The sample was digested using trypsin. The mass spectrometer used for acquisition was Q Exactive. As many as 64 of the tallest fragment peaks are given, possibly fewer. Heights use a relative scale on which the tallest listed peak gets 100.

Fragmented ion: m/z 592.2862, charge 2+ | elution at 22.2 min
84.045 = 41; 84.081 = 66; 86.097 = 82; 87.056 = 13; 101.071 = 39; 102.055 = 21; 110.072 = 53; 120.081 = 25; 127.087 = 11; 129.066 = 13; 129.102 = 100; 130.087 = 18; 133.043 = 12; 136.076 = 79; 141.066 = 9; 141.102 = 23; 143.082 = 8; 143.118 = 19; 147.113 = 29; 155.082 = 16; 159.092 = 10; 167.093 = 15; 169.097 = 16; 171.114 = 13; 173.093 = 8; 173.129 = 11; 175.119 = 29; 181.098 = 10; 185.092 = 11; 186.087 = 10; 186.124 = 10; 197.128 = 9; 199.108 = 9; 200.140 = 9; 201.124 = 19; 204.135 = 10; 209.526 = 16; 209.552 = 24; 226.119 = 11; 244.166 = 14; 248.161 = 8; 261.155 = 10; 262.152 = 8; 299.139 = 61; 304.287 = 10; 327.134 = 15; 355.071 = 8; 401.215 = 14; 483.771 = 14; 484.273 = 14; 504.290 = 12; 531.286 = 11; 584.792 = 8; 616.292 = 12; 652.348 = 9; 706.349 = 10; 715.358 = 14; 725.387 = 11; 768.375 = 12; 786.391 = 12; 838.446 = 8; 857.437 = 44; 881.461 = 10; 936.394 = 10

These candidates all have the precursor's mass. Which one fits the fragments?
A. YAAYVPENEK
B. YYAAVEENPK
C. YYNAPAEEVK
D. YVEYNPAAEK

Answer: B

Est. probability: 99%
Annotation:
mz,ion
129.10,y1-18
136.08,Y immonium
84.08,K-17 immonium
299.14,a2
857.44,y8
84.05,E-18 immonium
147.11,y1
102.06,E immonium
130.09,y1-17
327.13,b2
244.17,y2
715.36,y6
87.06,N immonium
616.29,y5
786.39,y7